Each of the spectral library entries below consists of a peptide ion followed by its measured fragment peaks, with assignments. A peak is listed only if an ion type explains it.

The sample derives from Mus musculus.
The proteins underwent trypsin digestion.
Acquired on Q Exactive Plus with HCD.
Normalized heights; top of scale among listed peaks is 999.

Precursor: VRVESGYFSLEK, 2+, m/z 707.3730
1. 102.0553|234 (E immonium)
2. 120.0812|993 (F immonium)
3. 129.1026|625 (y1-18)
4. 130.0864|505 (y1-17)
5. 136.0758|999 (Y immonium)
6. 147.1130|742 (y1)
7. 239.1500|212 (b2-17)
8. 258.1448|778 (y2-18)
9. 276.1557|429 (y2)
10. 389.2391|96 (y3)
11. 476.2689|173 (y4)
12. 628.3439|148 (b6)
13. 791.4110|535 (b7)
14. 910.4756|169 (a8)
15. 938.4709|382 (b8)
16. 1007.4876|409 (b9-18)
17. 1025.5085|642 (b9)
18. 1138.5881|504 (b10)
19. 1267.6324|509 (b11)
Certainty: 99%

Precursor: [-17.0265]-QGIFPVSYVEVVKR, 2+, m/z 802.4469
1. 120.0809|999 (F immonium)
2. 136.0759|50 (Y immonium)
3. 169.1333|363 (int. PV-28)
4. 175.1190|138 (y1)
5. 197.1284|150 (int. PV)
6. 254.1501|62 (a3)
7. 284.1594|65 (int. PVS)
8. 303.2144|45 (y2)
9. 401.2180|113 (a4)
10. 429.2114|200 (b4)
11. 501.3512|46 (y4)
12. 526.2701|32 (b5)
13. 546.2911|43 (int. PVSYV)
14. 588.3412|61 (y10^2)
15. 630.3963|71 (y5)
16. 729.4587|124 (y6)
17. 892.5239|155 (y7)
18. 979.5552|719 (y8)
19. 1078.6345|57 (y9)
20. 1175.6763|640 (y10)
Certainty: 99%

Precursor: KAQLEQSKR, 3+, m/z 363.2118
1. 84.0449|200 (E-18 immonium)
2. 84.0814|999 (K-17 immonium)
3. 86.0971|373 (L/I immonium)
4. 101.0712|88 (Q immonium)
5. 102.0552|255 (E immonium)
6. 112.0869|55 (R-17 immonium)
7. 175.1188|194 (y1)
8. 303.2150|52 (y2)
9. 390.2462|180 (y3)
10. 424.2561|57 (b4-17)
11. 441.2851|69 (b4)
12. 518.3031|73 (y4)
13. 647.3477|47 (y5)
14. 760.4237|81 (y6)
Certainty: 99%

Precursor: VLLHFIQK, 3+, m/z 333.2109
1. 72.0812|999 (V immonium)
2. 84.0447|59 (Q-17 immonium)
3. 84.0811|179 (K-17 immonium)
4. 86.0967|520 (L/I immonium)
5. 101.0712|53 (Q immonium)
6. 110.0713|269 (H immonium)
7. 120.0807|48 (F immonium)
8. 129.1019|220 (y1-18)
9. 130.0858|84 (y1-17)
10. 147.1122|141 (y1)
11. 185.1639|155 (a2)
12. 199.1795|153 (int. LL-28)
13. 213.1593|16 (b2)
14. 223.1552|45 (int. LH-28)
15. 227.1743|20 (int. LL)
16. 251.1494|102 (int. LH)
17. 257.1373|15 (int. HF-28)
18. 257.1602|45 (y2-18)
19. 258.1438|64 (y2-17)
20. 275.1703|60 (y2)
21. 285.1338|101 (int. HF)
22. 336.6942|79 (y5^2)
23. 364.2327|74 (int. LLH)
24. 388.2540|69 (y3)
25. 389.2161|20 (int. FIQ)
26. 393.2348|24 (y6^2)
27. 398.2164|153 (int. LHF)
28. 511.3002|82 (int. LLHF)
29. 518.2953|14 (y4-17)
30. 526.2743|61 (int. HFIQ)
31. 535.3234|179 (y4)
32. 672.3845|103 (y5)
Certainty: 99%

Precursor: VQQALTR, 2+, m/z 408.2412
1. 72.0814|999 (V immonium)
2. 74.0605|36 (T immonium)
3. 84.0449|101 (Q-17 immonium)
4. 86.0969|272 (L/I immonium)
5. 101.0715|74 (Q immonium)
6. 112.0869|33 (R-17 immonium)
7. 158.0923|42 (y1-17)
8. 175.1188|215 (y1)
9. 200.1388|36 (a2)
10. 211.1072|143 (b2-17)
11. 228.1343|235 (b2)
12. 259.1389|37 (y2-17)
13. 276.1673|102 (y2)
14. 349.7008|117 (y6-18^2)
15. 389.2487|94 (y3)
16. 460.2873|189 (y4)
17. 570.3345|68 (y5-18)
18. 571.3209|80 (y5-17)
19. 588.3456|565 (y5)
20. 699.3755|94 (y6-17)
21. 716.4000|50 (y6)
Certainty: 99%

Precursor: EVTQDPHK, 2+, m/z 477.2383
1. 70.0661|98 (P immonium)
2. 72.0817|278 (V immonium)
3. 74.0611|430 (T immonium)
4. 84.0451|219 (E-18 immonium)
5. 84.0817|323 (K-17 immonium)
6. 101.0715|215 (Q immonium)
7. 102.0555|251 (a1)
8. 110.0720|324 (H immonium)
9. 129.1028|235 (y1-18)
10. 130.0868|179 (y1-17)
11. 147.1132|243 (y1)
12. 201.1240|999 (a2)
13. 207.1242|63 (int. PH-28)
14. 211.1089|171 (b2-18)
15. 213.0872|43 (int. DP)
16. 229.1185|84 (b2)
17. 230.1143|177 (int. TQ)
18. 235.1201|556 (int. PH)
19. 266.1620|62 (y2-18)
20. 284.1715|267 (y2)
21. 312.1515|59 (b3-18)
22. 345.1401|101 (int. TQD)
23. 363.2140|207 (y3-18)
24. 381.2255|985 (y3)
25. 496.2519|167 (y4)
26. 607.2902|106 (y5-17)
27. 624.3081|67 (y5)
28. 725.3597|589 (y6)
Certainty: 99%